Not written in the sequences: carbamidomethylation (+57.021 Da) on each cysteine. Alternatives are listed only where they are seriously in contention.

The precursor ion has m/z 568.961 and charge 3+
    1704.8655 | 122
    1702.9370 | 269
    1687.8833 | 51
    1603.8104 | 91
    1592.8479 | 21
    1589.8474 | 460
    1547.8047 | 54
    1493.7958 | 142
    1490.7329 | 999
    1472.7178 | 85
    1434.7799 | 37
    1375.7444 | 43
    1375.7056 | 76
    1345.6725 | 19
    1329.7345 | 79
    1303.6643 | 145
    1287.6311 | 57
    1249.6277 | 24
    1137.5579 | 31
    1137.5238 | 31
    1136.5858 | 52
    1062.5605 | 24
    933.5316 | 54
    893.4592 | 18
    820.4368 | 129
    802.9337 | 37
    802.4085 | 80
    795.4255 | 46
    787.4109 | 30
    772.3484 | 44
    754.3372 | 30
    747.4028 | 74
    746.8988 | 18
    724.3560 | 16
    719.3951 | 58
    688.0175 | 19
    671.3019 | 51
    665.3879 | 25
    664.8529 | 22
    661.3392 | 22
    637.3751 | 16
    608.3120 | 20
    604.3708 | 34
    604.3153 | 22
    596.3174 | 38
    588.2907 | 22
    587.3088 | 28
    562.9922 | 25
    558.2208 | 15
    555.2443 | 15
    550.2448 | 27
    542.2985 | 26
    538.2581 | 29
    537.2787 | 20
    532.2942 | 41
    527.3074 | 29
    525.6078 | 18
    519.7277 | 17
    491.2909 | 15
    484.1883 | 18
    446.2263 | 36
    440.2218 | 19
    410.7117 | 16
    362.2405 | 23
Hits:
* TLDANQEITDLESKK (high, 99%)
Chemical formula: C71H121N19O29; Matched intensity: 46%; Backbone bonds with an ion: 10 of 14; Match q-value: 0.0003; Source protein: Complement component 5 (C5, A0A0F6QMJ3); Precursor neutral mass: 1703.861 Da; Stretches of unproven order: A4-Q6, S13-K15
Ion assignments:
- 362.24: y3+
- 491.29: y4+
- 604.37: y5+
- 719.40: y6+
- 820.44: y7+
- 933.53: y8+
- 1062.56: y9+
- 1375.71: y12+
- 1490.73: y13+
- 1603.81: y14+
- 802.41: y14++
- 772.35: b7+
- 587.31: y10-NH3++
- 1287.63: y11-NH3+
- 1472.72: y13-H2O+
- 754.34: b7-H2O+
- 1704.87: p+

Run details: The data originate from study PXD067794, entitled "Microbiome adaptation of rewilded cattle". The specimen is from Bos taurus. The sample: material: feces; setting: rewilded free-ranging herd, forest and coastal foraging; extract: microbial cell protein, in-gel tryptic digest. Digestion was done with trypsin. The mass spectrometer was timsTOF Pro.